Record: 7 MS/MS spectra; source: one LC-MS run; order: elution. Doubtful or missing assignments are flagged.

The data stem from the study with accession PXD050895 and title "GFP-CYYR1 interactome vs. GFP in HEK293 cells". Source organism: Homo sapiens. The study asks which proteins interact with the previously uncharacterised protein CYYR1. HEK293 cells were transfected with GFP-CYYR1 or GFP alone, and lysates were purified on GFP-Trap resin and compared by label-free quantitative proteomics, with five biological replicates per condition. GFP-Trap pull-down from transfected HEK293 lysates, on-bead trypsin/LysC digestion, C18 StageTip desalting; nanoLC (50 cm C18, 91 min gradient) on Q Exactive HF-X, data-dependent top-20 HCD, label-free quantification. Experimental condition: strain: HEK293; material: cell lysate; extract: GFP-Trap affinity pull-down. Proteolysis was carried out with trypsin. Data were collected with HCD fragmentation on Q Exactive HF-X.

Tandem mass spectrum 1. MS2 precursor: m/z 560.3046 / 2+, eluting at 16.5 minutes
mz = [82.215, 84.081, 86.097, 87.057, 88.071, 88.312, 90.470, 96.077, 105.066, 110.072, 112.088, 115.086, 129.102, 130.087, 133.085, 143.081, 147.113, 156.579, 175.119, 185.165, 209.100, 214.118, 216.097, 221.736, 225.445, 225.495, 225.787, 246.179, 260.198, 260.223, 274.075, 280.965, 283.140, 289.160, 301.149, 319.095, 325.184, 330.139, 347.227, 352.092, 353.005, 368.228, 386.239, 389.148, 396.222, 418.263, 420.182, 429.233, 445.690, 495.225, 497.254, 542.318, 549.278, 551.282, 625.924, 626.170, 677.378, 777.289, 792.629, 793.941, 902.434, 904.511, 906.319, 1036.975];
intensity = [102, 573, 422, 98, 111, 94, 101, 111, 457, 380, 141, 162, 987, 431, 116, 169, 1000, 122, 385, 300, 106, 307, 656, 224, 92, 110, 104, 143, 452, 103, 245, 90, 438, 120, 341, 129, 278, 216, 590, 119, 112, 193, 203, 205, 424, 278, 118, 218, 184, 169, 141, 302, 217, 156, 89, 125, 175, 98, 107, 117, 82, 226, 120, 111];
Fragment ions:
147.113,y1+ +K
246.179,y2+ +V
549.278,y5+ +ESS
677.378,y6+ +K
904.511,y8+ +NL
216.097,b2+ +SQ
330.139,b3+ +N
129.102,y1-H2O+
130.087,y1-NH3+
84.081,immonium K-NH3
86.097,immonium L/I
Candidate: SQNLKESSVK - confident, 98%
PTMs: none; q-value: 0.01; Species: Homo sapiens; Precursor neutral mass: 1118.595 Da; Residues the ladder does not order: S1-Q2, E6-S8

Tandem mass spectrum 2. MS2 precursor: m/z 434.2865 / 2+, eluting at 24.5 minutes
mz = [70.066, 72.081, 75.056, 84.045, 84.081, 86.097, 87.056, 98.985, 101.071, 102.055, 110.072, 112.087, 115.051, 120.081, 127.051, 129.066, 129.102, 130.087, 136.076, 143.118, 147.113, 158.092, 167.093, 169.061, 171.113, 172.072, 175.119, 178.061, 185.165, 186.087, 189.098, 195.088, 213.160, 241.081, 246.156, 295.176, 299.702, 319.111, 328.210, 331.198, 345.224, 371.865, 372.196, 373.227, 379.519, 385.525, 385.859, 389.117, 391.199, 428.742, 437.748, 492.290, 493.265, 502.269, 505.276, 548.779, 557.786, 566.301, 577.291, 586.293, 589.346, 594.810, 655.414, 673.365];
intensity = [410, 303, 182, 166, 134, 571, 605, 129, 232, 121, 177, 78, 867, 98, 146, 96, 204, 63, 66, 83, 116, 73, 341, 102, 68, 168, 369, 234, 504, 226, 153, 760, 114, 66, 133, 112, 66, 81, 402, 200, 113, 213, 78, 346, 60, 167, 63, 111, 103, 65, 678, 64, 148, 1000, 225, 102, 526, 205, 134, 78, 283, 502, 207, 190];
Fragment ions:
147.113,y1+ +K
331.198,y3+ +PS
655.414,y6+ +PKV
328.210,y6++
213.160,b2+ +VI
129.102,y1-H2O+
130.087,y1-NH3+
185.165,a2+
70.066,immonium P
72.081,immonium V
84.081,immonium K-NH3
86.097,immonium L/I
Candidate: VIPKVPSK - tentative, 60%
Precursor neutral mass: 866.558 Da
Looks chimeric with: GGGQEERPFVAR/3 at m/z 434.89, with b2+ 115.051, b3+ 172.072, y1+ 175.119, y2+ 246.156, y3+ 345.224, y4+ 492.290, y5+ 589.346

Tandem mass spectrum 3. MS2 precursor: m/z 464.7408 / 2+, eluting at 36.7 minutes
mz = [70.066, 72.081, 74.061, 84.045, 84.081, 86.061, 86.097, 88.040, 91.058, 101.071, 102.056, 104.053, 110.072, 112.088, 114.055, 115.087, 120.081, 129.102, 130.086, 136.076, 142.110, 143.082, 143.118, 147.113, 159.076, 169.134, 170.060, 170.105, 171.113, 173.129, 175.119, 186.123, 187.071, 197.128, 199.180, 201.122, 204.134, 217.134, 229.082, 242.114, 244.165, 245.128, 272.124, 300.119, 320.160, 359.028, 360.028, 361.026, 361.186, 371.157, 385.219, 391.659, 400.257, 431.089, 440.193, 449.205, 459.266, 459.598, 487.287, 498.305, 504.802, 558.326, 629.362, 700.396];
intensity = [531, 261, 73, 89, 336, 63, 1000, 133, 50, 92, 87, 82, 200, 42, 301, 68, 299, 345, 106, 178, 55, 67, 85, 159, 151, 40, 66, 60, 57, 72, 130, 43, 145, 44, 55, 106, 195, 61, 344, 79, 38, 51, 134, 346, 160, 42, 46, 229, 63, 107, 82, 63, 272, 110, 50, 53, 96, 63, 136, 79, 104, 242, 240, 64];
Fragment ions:
147.113,y1+ +K
204.134,y2+ +G
400.257,y4+ +PV
487.287,y5+ +S
558.326,y6+ +A
629.362,y7+ +A
700.396,y8+ +A
114.055,b1+ +(+42.01)-A
229.082,b2+ +D
300.119,b3+ +A
371.157,b4+ +A
129.102,y1-H2O+
130.086,y1-NH3+
186.123,y2-H2O+
86.061,a1+
272.124,a3+
70.066,immonium P
72.081,immonium V
84.081,immonium K-NH3
88.040,immonium D
Candidate: (+42.01)-ADAAASPVGK - confident, 99%
PTMs: acetylation on the N-terminus; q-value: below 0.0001; Species: Homo sapiens; Precursor neutral mass: 927.467 Da; Residues the ladder does not order: P7-V8

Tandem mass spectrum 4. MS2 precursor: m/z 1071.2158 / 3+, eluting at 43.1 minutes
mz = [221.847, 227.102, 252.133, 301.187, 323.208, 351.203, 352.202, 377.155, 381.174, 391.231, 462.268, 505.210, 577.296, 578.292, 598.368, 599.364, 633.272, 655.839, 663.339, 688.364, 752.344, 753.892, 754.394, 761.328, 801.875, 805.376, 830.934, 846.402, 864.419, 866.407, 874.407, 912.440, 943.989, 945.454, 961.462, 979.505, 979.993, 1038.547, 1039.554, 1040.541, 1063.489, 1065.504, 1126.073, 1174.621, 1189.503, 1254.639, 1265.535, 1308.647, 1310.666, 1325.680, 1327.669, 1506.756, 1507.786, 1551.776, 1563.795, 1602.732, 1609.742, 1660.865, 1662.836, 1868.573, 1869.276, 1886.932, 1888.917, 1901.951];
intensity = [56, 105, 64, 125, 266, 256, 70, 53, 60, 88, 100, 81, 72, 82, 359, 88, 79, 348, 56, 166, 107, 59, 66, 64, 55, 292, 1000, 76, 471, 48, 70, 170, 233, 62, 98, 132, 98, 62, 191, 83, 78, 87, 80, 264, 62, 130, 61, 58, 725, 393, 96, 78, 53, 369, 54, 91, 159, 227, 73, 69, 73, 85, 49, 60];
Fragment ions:
598.368,y5+
1039.554,y9+
1310.666,y12+ +PSS
655.839,y12++
753.892,y14++ +PV
1563.795,y15+ +G
1660.865,y16+ +P
830.934,y16++
1886.932,y18+ +PE
943.989,y18++
979.505,y19++ +A
1126.073,y22++ +PPV
1174.621,y23++ +P
864.419,b9+
961.462,b10+ +P
578.292,b12++ +PP
1254.639,b13+ +V
1325.680,b14+ +A
663.339,b14++
1551.776,b16+ +PE
1901.951,b20+
846.402,b9-H2O+
1308.647,b14-NH3+
227.102,int(PE)
252.133,int(PGP)
351.203,int(PGPV)
381.174,int(PEPG)
391.231,int(PPPV)
462.268,int(PPPVA)
577.296,int(PEPGPV)
754.394,y14++ M+1
Candidate: KYGGSVGSQPPPVAPEPGPVPSSPSQEPPTKR - fairly confident, 90%
PTMs: none; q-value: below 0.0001; Species: Homo sapiens; Precursor neutral mass: 3210.626 Da; Residues the ladder does not order: K1-Q9, P15-E16, P19-V20, P21-S23, P24-E27, P28-R32

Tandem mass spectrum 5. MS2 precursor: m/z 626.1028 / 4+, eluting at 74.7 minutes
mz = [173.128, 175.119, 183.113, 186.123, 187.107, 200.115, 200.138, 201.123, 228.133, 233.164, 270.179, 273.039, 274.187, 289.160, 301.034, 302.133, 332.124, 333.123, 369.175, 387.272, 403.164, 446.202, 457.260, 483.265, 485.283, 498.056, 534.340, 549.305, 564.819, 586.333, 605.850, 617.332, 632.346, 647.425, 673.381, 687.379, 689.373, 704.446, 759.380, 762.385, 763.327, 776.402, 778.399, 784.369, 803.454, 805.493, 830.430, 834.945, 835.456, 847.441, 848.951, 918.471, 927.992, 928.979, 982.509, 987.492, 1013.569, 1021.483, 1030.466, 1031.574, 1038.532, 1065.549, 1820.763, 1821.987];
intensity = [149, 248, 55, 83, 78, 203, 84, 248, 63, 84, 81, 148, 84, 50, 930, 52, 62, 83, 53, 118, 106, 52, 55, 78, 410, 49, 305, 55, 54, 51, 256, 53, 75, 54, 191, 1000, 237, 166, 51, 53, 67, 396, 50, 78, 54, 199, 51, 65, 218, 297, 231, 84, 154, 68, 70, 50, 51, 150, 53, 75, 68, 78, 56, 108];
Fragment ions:
175.119,y1+ +R
274.187,y2+ +V
387.272,y3+ +L
534.340,y4+ +F
647.425,y5+ +L
704.446,y6+ +G
805.493,y7+ +T
1031.574,y9+ +PE
564.819,y10++ +P
186.123,b3++ +ITR
549.305,b9++
605.850,b10++ +L
687.379,b11++ +Y
848.951,b14++ +PPE
927.992,b16++ +TG
1013.569,y9-H2O+
Candidate: ITREQAERLLYPPETGLFLVR - confident, 99%
PTMs: none; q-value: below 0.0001; Species: Homo sapiens; Precursor neutral mass: 2500.382 Da; Residues the ladder does not order: I1-R3, E4-L9, P13-E14

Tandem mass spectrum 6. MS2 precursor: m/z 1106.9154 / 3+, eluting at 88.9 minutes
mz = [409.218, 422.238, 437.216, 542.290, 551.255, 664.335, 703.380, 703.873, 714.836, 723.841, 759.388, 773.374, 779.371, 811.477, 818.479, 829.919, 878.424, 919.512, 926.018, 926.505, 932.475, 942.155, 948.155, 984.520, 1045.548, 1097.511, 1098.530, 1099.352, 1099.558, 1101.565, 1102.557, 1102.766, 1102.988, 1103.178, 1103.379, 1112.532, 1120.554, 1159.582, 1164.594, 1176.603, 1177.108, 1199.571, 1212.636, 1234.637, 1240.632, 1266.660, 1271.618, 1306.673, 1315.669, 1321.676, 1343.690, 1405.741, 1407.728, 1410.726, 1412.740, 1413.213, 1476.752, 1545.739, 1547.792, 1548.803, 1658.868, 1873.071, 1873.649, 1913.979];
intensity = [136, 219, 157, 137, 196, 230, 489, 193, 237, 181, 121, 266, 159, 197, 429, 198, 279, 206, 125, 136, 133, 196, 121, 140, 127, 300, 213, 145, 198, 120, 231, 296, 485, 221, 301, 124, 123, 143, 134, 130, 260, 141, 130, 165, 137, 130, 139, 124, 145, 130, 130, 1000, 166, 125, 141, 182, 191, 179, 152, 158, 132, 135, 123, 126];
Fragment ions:
422.238,y3+ +FQK
818.479,y7+
919.512,y8+ +T
1405.741,y12+
703.380,y12++
1476.752,y13+ +A
1547.792,y14+ +A
1873.071,y17+ +VII
542.290,b5+
723.841,b14++
1545.739,b15+ +V
773.374,b15++
1658.868,b16+ +I
829.919,b16++
1913.979,b19+ +IAA
1271.618,b12-NH3+
714.836,b14-H2O++
1548.803,y14+ M+1
Candidate: KEQGVLTGMNETSAVIIAAPQNFTPSVIFQK - fairly confident, 90%
PTMs: none; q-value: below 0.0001; Species: Homo sapiens; Precursor neutral mass: 3317.724 Da; Residues the ladder does not order: K1-V5, L6-A14, P20-F23, P25-I28, F29-K31

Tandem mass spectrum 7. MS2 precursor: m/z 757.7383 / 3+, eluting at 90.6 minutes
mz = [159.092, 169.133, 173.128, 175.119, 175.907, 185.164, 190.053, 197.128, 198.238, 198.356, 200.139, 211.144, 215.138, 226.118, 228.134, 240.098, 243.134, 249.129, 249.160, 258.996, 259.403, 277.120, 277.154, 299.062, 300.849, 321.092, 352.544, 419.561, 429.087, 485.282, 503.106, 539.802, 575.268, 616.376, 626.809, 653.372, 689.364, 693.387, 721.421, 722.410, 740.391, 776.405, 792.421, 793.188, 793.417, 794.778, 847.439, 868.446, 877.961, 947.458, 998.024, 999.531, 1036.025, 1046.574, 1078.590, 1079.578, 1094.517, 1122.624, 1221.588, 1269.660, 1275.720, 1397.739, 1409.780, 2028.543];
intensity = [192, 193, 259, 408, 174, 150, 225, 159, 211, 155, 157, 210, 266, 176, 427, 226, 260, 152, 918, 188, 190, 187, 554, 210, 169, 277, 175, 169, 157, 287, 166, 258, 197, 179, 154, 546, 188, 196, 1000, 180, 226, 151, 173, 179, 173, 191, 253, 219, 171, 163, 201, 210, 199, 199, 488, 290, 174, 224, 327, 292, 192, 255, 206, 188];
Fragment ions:
175.119,y1+ +R
616.376,y5+
1122.624,y9+
1269.660,y10+ +F
1397.739,y11+ +Q
998.024,y16++
1079.578,y17++ +Y
277.154,b2+ +LY
200.139,y3-NH3++
740.391,y12-NH3++
868.446,y14-NH3++
249.160,a2+
Candidate: LYLEQQVQFYETIAEKLR - fairly confident, 90%
PTMs: none; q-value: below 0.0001; Species: Homo sapiens; Precursor neutral mass: 2270.193 Da; Residues the ladder does not order: L3-V7, Y10-I13, A14-L17